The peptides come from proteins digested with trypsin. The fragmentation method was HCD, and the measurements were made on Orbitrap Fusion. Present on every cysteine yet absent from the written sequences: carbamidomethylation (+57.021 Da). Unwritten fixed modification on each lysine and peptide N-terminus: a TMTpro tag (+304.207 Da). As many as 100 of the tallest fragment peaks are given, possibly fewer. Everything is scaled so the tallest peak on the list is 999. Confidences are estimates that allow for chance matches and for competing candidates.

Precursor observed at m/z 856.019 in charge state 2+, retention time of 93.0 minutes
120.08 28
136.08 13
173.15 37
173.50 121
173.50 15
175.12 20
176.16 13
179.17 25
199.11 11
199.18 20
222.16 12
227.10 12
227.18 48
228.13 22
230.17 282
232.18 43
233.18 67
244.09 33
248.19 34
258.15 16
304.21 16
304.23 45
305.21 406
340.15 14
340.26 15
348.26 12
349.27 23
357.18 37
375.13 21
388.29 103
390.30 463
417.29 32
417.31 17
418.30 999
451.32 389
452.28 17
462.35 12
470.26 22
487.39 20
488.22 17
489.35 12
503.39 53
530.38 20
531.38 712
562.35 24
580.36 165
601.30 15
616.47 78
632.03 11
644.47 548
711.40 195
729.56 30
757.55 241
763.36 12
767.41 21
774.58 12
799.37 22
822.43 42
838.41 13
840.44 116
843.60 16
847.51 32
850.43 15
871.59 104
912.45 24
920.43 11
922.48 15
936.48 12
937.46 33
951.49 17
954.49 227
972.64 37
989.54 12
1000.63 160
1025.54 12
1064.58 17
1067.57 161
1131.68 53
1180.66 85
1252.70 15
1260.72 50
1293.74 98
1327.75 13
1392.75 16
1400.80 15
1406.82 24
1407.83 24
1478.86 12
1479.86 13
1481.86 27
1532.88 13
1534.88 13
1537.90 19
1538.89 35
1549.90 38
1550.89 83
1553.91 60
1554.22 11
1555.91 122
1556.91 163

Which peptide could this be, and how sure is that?
ILLLNEMEK [confident]

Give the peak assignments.
451.32 [y1] | 580.36 [y2] | 711.40 [y3] | 840.44 [y4] | 954.49 [y5] | 1067.57 [y6] | 1180.66 [y7] | 1293.74 [y8] | 418.30 [b1] | 531.38 [b2] | 644.47 [b3] | 757.55 [b4] | 871.59 [b5] | 1000.63 [b6] | 1131.68 [b7] | 1260.72 [b8] | 562.35 [y2-H2O] | 822.43 [y4-H2O] | 936.48 [y5-H2O] | 937.46 [y5-NH3] | 390.30 [a1] | 503.39 [a2] | 616.47 [a3] | 729.56 [a4] | 843.60 [a5] | 972.64 [a6] | 847.51 [parent-NH3 2+] | 199.18 [internal LL-CO] | 227.18 [internal LL] | 228.13 [internal LN] | 244.09 [internal NE] | 340.26 [internal LLL] | 357.18 [internal LNE] | 375.13 [internal NEM] | 470.26 [internal LLNE] | 488.22 [internal LNEM] | 305.21 [intact tag]

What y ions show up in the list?
y1, y2, y3, y4, y5, y6, y7 and y8.

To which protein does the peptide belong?
Glycogen debranching enzyme (Agl, A6HVA9), residues 9 to 17.